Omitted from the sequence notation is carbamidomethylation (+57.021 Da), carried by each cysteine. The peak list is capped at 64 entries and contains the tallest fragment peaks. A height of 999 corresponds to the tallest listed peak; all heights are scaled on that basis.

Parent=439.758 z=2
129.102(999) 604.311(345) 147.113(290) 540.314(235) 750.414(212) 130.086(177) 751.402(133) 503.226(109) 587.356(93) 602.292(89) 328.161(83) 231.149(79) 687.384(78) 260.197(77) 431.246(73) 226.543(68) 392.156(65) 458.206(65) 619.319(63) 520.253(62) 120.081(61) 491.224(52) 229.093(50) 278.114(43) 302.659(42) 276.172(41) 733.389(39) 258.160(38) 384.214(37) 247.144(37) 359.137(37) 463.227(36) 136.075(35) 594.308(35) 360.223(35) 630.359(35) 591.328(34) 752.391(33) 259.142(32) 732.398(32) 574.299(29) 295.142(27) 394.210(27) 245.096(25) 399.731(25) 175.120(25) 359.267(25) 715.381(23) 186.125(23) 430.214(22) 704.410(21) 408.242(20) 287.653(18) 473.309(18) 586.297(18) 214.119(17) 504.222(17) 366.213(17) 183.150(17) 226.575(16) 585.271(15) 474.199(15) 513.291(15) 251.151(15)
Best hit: KYNNVLK (99%)
Elemental formula: C40H67N11O11
Explained intensity: 57%
Cleavages seen: 6 of 6
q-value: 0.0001
Species: Fervidobacterium pennivorans
Stretches of unproven order: none
Identified fragments: y1 147.113 | y2 260.197 | y3 359.267 | y4 473.309 | y5 587.356 | y6 750.414 | b4 520.253 | b5 619.319 | b6 732.398 | y1-H2O 129.102 | y1-NH3 130.086 | y6-NH3 733.389 | b4-NH3 503.226 | b5-NH3 602.292 | b6-NH3 715.381 | a5 591.328 | a6 704.410 | prec-NH3++ 431.246 | int. NNV 328.161 | int. YNN 392.156 | int. YNNV 491.224 | Imm-Y 136.075

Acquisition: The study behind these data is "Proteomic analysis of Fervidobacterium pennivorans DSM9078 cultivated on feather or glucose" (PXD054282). Organism of origin: Fervidobacterium pennivorans DSM 9078. Proteins were digested with trypsin. The mass spectrometer was Orbitrap Exploris 480.